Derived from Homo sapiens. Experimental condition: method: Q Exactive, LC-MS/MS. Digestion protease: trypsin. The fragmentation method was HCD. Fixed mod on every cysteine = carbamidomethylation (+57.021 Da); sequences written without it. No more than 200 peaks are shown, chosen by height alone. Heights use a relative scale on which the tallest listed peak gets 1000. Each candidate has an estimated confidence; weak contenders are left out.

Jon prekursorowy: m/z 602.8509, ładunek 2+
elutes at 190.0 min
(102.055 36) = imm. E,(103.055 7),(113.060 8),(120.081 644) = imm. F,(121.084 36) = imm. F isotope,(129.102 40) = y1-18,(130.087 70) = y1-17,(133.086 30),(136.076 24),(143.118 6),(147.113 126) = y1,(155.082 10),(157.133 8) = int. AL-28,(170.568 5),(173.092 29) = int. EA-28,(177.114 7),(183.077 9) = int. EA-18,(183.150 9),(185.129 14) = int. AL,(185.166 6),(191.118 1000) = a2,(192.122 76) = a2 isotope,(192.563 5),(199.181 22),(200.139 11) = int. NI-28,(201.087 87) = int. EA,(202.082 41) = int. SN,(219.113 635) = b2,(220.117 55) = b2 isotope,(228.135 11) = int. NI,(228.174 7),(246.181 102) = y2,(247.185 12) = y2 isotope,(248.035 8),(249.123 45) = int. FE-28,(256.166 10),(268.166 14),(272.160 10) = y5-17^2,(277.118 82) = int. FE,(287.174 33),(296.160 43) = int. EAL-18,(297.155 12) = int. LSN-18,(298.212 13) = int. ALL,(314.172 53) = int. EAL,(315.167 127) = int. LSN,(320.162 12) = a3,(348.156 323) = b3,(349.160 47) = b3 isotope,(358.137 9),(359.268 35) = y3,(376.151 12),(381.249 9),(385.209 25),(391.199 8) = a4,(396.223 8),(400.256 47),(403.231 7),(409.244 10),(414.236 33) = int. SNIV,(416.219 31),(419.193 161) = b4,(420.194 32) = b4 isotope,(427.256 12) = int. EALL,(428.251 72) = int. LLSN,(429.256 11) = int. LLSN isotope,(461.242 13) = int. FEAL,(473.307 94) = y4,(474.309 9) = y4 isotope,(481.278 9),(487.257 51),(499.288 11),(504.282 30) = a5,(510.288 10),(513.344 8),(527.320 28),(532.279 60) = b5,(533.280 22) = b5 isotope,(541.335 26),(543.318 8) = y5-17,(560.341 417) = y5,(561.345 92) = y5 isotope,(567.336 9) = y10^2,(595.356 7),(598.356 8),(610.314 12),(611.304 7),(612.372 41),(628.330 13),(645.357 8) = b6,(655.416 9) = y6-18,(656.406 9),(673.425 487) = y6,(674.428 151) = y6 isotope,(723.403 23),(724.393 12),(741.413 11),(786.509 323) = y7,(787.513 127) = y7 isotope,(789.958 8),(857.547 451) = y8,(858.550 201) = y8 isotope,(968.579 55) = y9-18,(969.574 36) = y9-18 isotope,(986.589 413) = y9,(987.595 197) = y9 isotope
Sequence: AFEALLSNIVK
Posterior probability: 99%
Formula: C56H93N13O16
Calculated monoisotopic mass: 1203.6863 Da
Precursor error: +0.8 ppm
Protein match: Fibronectin type-III domain-containing protein 3A (FNDC3A, Q9Y2H6)
Position in protein: 261-271
Precursor neutral mass: 1203.687 Da
Residues the ladder does not order: none